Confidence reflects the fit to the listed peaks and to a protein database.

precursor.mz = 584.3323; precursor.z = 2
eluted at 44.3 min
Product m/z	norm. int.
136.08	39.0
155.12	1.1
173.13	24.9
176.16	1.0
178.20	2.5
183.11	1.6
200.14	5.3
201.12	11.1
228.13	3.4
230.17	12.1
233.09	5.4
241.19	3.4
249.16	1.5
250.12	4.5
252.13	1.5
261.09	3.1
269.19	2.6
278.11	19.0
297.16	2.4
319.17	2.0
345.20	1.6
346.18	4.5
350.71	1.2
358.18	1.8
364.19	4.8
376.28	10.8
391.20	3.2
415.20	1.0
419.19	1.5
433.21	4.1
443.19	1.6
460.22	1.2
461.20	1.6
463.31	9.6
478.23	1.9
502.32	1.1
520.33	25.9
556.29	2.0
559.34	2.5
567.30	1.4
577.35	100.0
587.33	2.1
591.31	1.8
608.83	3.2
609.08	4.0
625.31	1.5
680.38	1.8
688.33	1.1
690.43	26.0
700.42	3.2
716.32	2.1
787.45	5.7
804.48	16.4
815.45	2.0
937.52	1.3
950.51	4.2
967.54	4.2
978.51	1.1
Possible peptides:
  SLYNLGGSK[TMT6plex], probability 99%
PTMs: a TMT 6/10/11-plex tag on K9 | Formula: C49[13C]4H87N12[15N]O16 | Monoisotopic mass: 1166.6498 Da | Bond coverage: 7 of 8 | Organism: Homo sapiens
Fragment assignments: y1 (376.28); y2 (463.31); y3 (520.33); y4 (577.35); y5 (690.43); y6 (804.48); y7 (967.54); b2 (201.12); b3 (364.19); b4 (478.23); b5 (591.31); y3-18 (502.32); y4-18 (559.34); y6-17 (787.45); y7-17 (950.51); b2-18 (183.11); b3-18 (346.18); b4-18 (460.22); b4-17 (461.20); b7-17 (688.33); a2 (173.13); int NL-28 (200.14); int NL (228.13); int YN-28 (250.12); int YN (278.11); int LYN (391.20); imm(Y) (136.08); whole tag (230.17)

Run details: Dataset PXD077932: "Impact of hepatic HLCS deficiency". Origin (species): Mus musculus. Recorded for this sample: run type: fraction series; material: liver; genotype: Hlcs floxed; time: 24 h fasted; tmt mix: eGFP-injected control and iCre-injected Hlcs liver knockout; fraction: 13. Protein digestion was performed with trypsin. Instrument: Orbitrap Fusion Lumos; fragmentation: HCD.